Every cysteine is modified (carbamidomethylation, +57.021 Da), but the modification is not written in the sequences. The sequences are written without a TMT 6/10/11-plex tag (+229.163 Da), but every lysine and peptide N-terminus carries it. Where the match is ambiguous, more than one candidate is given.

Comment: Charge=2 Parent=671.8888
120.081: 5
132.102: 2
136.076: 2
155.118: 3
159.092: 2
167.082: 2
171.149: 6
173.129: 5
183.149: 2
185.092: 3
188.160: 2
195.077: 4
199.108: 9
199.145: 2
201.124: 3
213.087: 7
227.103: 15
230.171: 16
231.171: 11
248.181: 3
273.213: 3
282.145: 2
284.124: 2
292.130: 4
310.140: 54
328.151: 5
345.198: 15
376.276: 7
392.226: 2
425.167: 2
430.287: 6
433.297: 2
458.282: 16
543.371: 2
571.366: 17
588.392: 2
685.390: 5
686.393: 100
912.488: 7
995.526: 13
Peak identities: 132.102 [y1], 231.171 [y2], 345.198 [b1], 458.282 [b2], 571.366 [b3], 686.393 [b4], 912.488 [b6], 995.526 [b7-H2O], 430.287 [a2], 543.371 [a3], 171.149 [int VV-CO], 173.129 [int TV-CO], 185.092 [int DP-CO], 199.108 [int PE-CO], 199.145 [int VV], 201.124 [int TV], 213.087 [int DP], 227.103 [int PE], 310.140 [int PET-H2O], 328.151 [int PET], 230.171 [tag ion]
Hits:
  DILDPETVVL	very high, 99%
Modified residues: only the fixed ones | Calculated mass: 1341.7594 Da | Share of listed intensity explained: 85% | Cleavages seen: 7 of 9 | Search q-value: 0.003 | Measured neutral mass: 1341.763 Da | Stretches of unproven order: P5-E6, T7-V8

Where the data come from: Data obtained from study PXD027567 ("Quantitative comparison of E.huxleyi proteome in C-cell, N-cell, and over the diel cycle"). The biological source of the sample is Emiliania huxleyi. Proteolytic enzyme: trypsin. How were the spectra acquired? On Q Exactive HF, using HCD.